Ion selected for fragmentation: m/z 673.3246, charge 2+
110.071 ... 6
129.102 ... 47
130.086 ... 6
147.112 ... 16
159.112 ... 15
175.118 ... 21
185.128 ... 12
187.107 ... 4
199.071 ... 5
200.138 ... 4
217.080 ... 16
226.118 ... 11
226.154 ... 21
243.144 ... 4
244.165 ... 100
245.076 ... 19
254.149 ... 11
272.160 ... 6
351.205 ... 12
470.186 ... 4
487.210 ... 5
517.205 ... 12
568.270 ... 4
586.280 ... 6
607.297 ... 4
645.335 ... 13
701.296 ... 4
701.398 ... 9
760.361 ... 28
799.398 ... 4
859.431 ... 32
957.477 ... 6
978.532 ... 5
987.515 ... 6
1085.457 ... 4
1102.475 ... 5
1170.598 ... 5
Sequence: DENKVDGMNVPK
Assignment confidence: 99%
Also possible: nothing close
Mods: none | Formula: C55H92N16O21S | Monoisotopic mass: 1344.6344 Da | Error: +0.2 ppm | Intensity explained: 70% | Backbone bonds with an ion: 7 of 11 | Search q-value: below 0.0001 | Protein: Eukaryotic translation initiation factor 4B (EIF4B, I0FPS4) | Protein's organism: Macaca mulatta | Neutral mass: 1344.635 Da | Order not shown by the fragments: D1-E2, G7-V10
Fragment ions:
244.165 → y2
129.102 → y1-H2O
859.431 → y8
760.361 → y7
226.154 → y2-H2O
245.076 → b2
147.112 → y1
217.080 → a2
645.335 → y6
586.280 → b5
130.086 → y1-NH3
987.515 → y9
487.210 → b4
1102.475 → b10
243.144 → NK internal
568.270 → b5-H2O
470.186 → b4-NH3
1085.457 → b10-NH3
701.296 → b6
607.297 → y11-NH3(2+)

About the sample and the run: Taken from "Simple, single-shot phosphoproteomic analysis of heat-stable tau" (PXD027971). The study's record names Macaca mulatta and Rattus norvegicus. enzyme=trypsin. Tandem mass spectra were obtained on Q Exactive.